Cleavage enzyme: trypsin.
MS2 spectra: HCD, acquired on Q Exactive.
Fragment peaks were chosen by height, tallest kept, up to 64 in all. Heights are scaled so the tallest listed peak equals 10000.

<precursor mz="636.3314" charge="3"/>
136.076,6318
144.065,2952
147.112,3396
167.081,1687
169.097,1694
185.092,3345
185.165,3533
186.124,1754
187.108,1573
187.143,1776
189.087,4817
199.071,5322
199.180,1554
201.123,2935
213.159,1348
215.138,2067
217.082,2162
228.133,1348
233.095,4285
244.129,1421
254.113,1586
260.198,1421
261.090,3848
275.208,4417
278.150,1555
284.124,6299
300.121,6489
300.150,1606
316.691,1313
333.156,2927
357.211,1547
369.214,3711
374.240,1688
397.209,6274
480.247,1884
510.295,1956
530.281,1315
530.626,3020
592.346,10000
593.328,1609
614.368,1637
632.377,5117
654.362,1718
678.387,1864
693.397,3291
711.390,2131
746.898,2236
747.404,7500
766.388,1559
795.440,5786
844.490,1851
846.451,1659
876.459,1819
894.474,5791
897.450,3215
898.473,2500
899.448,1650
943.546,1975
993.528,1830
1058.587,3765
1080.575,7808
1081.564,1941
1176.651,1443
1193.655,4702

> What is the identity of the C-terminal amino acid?
K = lysine.

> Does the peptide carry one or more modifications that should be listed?
Yes: deamidation on N12.

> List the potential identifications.
DTTPADIISVFN(deam)NKDKK 98%

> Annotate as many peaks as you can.
147.112 y1, 187.108 y3-NH3++, 189.087 a2, 199.071 b2-H2O, 217.082 b2, 275.208 y2, 284.124 int. PAD, 300.121 b3-H2O, 316.691 y5++, 397.209 int. PADI, 510.295 int. PADII, 530.626 y14+++, 614.368 y5-H2O, 632.377 y5, 711.390 y12++, 746.898 y13++, 747.404 y6, 795.440 y14++, 876.459 y7-H2O, 894.474 y7, 993.528 y8, 1080.575 y9, 1193.655 y10